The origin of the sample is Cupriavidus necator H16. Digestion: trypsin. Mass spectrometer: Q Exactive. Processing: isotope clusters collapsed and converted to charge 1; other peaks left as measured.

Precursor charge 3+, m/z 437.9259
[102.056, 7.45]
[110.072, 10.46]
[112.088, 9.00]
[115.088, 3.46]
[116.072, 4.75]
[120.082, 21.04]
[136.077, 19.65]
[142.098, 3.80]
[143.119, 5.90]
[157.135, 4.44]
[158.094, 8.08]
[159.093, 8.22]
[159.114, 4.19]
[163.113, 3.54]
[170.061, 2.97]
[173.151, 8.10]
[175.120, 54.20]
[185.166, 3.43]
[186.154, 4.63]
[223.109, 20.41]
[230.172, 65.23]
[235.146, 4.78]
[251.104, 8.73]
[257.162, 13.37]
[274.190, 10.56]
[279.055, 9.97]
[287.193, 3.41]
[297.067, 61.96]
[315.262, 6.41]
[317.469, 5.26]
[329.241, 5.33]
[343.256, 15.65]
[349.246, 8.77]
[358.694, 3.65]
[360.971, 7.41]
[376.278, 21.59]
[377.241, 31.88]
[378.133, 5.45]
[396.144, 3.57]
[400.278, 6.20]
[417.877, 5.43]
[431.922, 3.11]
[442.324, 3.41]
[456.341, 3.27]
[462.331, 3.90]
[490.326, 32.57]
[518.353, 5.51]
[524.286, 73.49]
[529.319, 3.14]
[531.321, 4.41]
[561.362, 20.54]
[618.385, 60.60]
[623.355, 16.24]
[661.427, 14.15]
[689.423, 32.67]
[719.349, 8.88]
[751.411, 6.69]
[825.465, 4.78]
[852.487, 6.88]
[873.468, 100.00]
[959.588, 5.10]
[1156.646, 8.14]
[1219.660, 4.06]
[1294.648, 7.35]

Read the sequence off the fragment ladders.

The uncharged mass of the precursor at m/z 437.9259 (3+) is 1310.756 Da.

In the y series, reading runs from the C-terminus and begins at water plus a proton (19.018):
y1 175.120: +156.102 = R
y2 274.190: +99.070 = V
y4 524.286: +250.096 = a mass that would fit S + Y
y5 623.355: +99.069 = V
y? 751.411: +128.056 = a mass that would fit Q, or A + G
Step from the final y ion to the whole peptide (MH+): 560.35 = an unassigned stretch

For the b series, read from the N-terminus and start from a proton (1.007):
b1 377.241: +376.234 = F with the terminal +229.16
b2 490.326: +113.085 = L/I
b3 561.362: +71.036 = A
b4 618.385: +57.023 = G
b5 689.423: +71.038 = A

Partial sequence: (tmt)-FLAGAV<gap 250.096>VR. L = Leu or Ile.

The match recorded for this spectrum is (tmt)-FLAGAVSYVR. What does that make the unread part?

Gap 250.096 -> SY (250.095)
Whole peptide: calculated 1310.755 Da, measured 1310.756.

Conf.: 0.99
Marked peaks: imm R-NH3 = 112.088; imm F = 120.082; imm Y = 136.077; y1-NH3 = 158.094; y1 = 175.120; int. SY-CO = 223.109; cleaved tag = 230.172; int. SY = 251.104; y2-NH3 = 257.162; y2 = 274.190; a1 = 349.246; b1 = 377.241; parent-H2O 3+ = 431.922; a2 = 462.331; b2 = 490.326; y4 = 524.286; b3 = 561.362; b4 = 618.385; y5 = 623.355; a5 = 661.427; b5 = 689.423; y7 = 751.411